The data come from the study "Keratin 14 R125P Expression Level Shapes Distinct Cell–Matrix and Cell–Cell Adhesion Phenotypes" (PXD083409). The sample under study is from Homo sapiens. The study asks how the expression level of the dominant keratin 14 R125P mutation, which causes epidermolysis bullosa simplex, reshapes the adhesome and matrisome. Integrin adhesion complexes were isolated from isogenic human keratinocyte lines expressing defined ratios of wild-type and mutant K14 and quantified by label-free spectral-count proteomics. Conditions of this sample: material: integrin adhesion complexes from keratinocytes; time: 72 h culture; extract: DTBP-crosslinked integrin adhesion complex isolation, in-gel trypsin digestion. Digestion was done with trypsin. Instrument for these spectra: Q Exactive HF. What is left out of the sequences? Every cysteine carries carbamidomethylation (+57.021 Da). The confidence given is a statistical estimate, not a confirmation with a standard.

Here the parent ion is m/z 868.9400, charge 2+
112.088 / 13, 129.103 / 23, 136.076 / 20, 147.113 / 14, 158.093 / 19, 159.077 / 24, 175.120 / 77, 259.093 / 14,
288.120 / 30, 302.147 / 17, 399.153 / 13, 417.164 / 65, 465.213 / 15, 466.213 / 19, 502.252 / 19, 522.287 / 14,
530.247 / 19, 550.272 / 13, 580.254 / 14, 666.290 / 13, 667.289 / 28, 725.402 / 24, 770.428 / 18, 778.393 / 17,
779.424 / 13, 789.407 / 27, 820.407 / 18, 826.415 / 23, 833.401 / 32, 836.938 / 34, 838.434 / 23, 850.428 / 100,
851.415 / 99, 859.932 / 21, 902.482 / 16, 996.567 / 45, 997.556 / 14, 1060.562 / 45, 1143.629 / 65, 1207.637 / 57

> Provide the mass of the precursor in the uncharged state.
1735.865 Da. Working: subtract the proton mass 1.00728 from the m/z, then multiply by 2.

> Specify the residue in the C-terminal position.
Lysine [K].

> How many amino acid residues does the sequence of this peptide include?
The peptide has 16 residues.

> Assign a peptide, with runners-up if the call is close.
TGEEIFGTIGM[Oxidation]RPNAK
Certainty: 0.99

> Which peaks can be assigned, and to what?
147.113 y1+, 789.407 y7+, 1060.562 y10+, 1207.637 y11+, 159.077 b2+, 288.120 b3+, 417.164 b4+, 530.247 b5+, 129.103 y1-H2O+, 996.567 y10-CH4SO+, 1143.629 y11-CH4SO+, 399.153 b4-H2O+, 502.252 a5+, 836.938 parent-CH4SO++, 859.932 parent-H2O++, 112.088 R-NH3 immonium

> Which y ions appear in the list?
y1, y7, y10 and y11.

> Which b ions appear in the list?
b2, b3, b4 and b5.

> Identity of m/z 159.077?
m/z 159.077 represents b2+, namely the first 2 residues (TG), charge 1+.

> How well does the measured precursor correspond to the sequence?
Calculated m/z 868.9354 implies an error of +5.3 ppm.